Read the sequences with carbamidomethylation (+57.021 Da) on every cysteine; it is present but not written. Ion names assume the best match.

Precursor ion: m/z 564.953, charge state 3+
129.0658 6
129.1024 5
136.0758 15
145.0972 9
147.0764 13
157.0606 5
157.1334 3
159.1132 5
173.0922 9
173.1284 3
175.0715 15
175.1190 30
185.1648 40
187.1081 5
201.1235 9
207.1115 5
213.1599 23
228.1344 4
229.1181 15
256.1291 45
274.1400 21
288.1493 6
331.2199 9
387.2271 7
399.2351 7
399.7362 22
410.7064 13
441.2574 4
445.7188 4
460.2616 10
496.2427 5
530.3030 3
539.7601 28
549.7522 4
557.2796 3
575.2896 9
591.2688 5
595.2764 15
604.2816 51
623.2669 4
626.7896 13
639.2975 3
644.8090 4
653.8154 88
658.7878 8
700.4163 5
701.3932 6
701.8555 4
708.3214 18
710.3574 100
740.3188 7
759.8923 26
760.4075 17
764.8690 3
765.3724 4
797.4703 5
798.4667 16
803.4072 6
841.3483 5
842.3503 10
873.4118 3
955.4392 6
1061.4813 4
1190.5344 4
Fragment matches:
y1	175.1190
y2	331.2199
y3	460.2616
y4	575.2896
y4^2+	288.1493
y7^2+	445.7188
y8^2+	496.2427
y9^2+	539.7601
y10^2+	604.2816
y11^2+	653.8154
y12^2+	710.3574
y13^2+	759.8923
b2	175.0715
b3	274.1400
b4	387.2271
b8	803.4072
y4-H2O	557.2796
y7-NH3	873.4118
y9-NH3	1061.4813
y10-NH3	1190.5344
y10-H2O^2+	595.2764
y11-H2O^2+	644.8090
b2-H2O	157.0606
b3-H2O	256.1291
a2	147.0764
internal SV-CO	159.1132
internal LS-CO	173.1284
internal VL-CO	185.1648
internal SV	187.1081
internal LS	201.1235
internal VL	213.1599
internal VE	229.1181
Sequences that fit:
  SSVLVESTLSDDERR - very strong, 99%
Modified residues: none; Bond coverage: 11 of 14; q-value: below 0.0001; Measured neutral mass: 1691.837 Da

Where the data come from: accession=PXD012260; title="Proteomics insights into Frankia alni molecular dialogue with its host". Derived from Frankia alni ACN14a. Sample conditions: strain: ACN14a. Proteins were proteolysed with trypsin. Acquisition was done on Q Exactive.